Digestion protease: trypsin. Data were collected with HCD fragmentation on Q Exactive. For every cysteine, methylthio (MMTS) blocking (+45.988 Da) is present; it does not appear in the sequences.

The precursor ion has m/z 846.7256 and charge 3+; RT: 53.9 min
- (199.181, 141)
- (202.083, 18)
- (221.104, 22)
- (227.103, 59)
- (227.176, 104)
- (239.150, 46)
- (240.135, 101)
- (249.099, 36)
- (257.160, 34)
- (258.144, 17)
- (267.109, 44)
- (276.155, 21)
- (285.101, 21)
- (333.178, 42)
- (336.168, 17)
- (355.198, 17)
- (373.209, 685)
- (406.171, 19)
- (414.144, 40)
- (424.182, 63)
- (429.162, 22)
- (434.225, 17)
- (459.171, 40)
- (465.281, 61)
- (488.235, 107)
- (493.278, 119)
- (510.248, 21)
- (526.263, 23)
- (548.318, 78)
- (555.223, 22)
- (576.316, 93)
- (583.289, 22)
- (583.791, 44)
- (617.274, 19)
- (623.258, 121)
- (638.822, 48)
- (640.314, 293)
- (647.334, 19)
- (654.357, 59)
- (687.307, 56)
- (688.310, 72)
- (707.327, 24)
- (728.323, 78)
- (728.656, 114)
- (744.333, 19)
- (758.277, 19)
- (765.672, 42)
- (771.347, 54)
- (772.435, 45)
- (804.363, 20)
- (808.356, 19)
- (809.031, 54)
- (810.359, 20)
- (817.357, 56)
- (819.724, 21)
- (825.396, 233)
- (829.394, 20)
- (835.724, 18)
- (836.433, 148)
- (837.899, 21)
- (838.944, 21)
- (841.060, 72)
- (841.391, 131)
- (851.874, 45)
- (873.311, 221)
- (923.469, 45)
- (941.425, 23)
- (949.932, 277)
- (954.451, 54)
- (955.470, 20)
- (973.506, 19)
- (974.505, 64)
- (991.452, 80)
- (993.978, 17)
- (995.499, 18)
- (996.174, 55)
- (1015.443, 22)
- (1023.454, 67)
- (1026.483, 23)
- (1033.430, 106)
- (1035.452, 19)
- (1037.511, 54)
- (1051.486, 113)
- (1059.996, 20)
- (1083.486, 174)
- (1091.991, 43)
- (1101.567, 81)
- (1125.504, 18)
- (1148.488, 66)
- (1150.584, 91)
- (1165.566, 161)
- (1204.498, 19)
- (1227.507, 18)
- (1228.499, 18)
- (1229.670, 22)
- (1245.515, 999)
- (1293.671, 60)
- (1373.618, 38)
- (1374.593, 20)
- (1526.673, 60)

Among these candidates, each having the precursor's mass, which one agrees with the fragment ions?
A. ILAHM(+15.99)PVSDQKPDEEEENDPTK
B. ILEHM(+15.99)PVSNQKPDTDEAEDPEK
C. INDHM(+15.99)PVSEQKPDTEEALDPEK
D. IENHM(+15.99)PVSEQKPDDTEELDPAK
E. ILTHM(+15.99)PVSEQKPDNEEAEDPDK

Answer: B, ILEHM(+15.99)PVSNQKPDTDEAEDPEK. For the b and y ions, the match counts are 1 for A, 27 for B, 4 for C, 0 for D and 2 for E.

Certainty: confident, 99%
Identified fragments: 1245.515 (y11); 373.209 (y3); 640.314 (b5); 949.932 (y17^2); 825.396 (precursor-CH4SO^3); 1083.486 (b19^2); 1165.566 (b10); 836.433 (b7); 199.181 (a2); 841.391 (precursor-NH3^3 isotope); 623.258 (y11^2); 493.278 (b4); 728.656 (y19^3 isotope); 488.235 (y4); 1033.430 (y9); 227.176 (b2); 576.316 (b5-CH4SO); 1101.567 (b10-CH4SO); 991.452 (y18-CH4SO^2); 728.323 (y19^3); 841.060 (precursor-NH3^3); 688.310 (y6); 1023.454 (y18^2); 465.281 (a4); 1293.671 (b11); 654.357 (int. PVSNQK); 227.103 (int. PE); 817.357 (y7); 687.307 (y12^2); 1037.511 (b9); 809.031 (y21^3); 638.822 (b11-NH3^2); 923.469 (b8); 851.874 (y15^2); 772.435 (b7-CH4SO); 267.109 (int. EH); 1091.991 (y19^2); 414.144 (int. EHM(+15.99)); 1373.618 (y12); 249.099 (int. EH-H2O); 257.160 (int. QK); 941.425 (y17-NH3^2); 526.263 (int. PVSNQ); 1229.670 (b11-CH4SO); 583.289 (b10^2); 429.162 (int. PDTD); 285.101 (int. HM(+15.99)); 510.248 (b9-H2O^2); 276.155 (y2); 973.506 (b9-CH4SO); 617.274 (y5); 647.334 (b11^2); 808.356 (y14^2); 202.083 (int. SN); 1228.499 (y11-NH3); 1227.507 (y11-H2O); 258.144 (y2-H2O); 355.198 (y3-H2O)